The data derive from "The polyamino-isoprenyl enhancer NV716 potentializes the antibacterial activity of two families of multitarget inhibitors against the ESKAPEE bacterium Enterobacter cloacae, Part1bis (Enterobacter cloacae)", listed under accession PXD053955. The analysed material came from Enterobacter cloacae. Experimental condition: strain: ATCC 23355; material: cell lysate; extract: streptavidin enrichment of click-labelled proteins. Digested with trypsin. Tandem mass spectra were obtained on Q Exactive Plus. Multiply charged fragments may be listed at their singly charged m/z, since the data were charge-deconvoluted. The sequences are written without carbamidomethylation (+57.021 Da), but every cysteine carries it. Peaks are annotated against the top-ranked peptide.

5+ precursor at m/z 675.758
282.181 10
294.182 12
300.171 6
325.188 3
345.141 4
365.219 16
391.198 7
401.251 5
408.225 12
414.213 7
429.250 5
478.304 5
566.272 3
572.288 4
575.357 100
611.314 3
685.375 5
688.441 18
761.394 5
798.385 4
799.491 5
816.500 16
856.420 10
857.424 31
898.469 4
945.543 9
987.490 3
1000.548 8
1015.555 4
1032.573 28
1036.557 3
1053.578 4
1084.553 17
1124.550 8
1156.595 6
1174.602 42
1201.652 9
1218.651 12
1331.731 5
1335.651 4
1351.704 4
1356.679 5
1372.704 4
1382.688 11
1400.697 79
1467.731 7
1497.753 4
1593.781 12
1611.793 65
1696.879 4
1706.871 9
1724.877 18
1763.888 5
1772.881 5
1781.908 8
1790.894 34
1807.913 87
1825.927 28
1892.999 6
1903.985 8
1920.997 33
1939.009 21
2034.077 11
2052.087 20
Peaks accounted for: no assignments
Putative peptide: unidentified
Observed mass: 3373.754 Da